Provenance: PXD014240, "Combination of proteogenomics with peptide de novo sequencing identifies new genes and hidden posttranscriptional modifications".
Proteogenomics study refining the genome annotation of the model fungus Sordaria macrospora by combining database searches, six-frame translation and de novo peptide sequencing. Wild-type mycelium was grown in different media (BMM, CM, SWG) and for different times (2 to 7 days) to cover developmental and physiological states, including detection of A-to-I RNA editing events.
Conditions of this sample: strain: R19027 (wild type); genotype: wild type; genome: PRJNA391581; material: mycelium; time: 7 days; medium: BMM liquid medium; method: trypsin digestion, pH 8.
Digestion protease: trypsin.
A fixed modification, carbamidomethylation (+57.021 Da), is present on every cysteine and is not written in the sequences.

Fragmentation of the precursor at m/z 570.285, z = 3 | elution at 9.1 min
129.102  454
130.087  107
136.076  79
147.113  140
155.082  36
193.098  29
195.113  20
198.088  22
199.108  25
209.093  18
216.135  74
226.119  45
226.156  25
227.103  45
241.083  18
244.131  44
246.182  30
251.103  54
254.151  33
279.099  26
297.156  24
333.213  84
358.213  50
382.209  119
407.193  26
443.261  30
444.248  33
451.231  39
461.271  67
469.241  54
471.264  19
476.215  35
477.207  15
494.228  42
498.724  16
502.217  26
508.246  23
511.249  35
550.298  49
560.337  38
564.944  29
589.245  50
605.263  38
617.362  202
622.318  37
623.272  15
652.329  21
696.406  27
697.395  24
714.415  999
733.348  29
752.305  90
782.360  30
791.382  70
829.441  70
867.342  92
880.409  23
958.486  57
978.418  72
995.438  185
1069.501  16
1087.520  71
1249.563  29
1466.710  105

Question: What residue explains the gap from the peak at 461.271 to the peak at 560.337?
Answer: The spacing comes out at 99.066. That corresponds to valine (V), residue mass 99.068.

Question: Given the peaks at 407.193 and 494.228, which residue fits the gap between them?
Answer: The separation is 87.035, consistent with serine (S) at residue mass 87.032.

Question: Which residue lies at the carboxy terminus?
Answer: Lysine (K).

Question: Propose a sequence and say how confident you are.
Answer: KDYSKEEDPGVQSVK
Certainty: high

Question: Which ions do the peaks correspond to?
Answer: 129.102 is y1-H2O, 130.087 is y1-NH3, 136.076 is imm Y, 147.113 is y1, 155.082 is int(PG), 216.135 is a2, 226.119 is b2-H2O, 227.103 is b2-NH3, 244.131 is b2, 246.182 is y2, 251.103 is int(YS), 254.151 is int(PGV), 279.099 is int(DY), 333.213 is y3, 382.209 is int(PGVQ), 407.193 is b3, 443.261 is y4-H2O, 444.248 is y4-NH3, 461.271 is y4, 469.241 is int(PGVQS), 476.215 is b4-H2O, 477.207 is b4-NH3, 494.228 is b4, 502.217 is int(KEED), 560.337 is y5, 617.362 is y6, 622.318 is b5, 696.406 is y7-H2O, 697.395 is y7-NH3, 714.415 is y7, 782.360 is y14-NH3++, 829.441 is y8, 880.409 is b7, 958.486 is y9, 978.418 is b8-NH3, 995.438 is b8, 1069.501 is y10-H2O, 1087.520 is y10

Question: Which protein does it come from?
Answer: Transaldolase (SMACR_05032, A0A8S9A325), residues 194 to 208.

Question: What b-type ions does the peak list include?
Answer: b2, b3, b4, b5, b7 and b8.

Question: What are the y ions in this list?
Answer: y1, y2, y3, y4, y5, y6, y7, y8, y9 and y10.

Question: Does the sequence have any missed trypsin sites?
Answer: Yes, 2: after K1 and K5.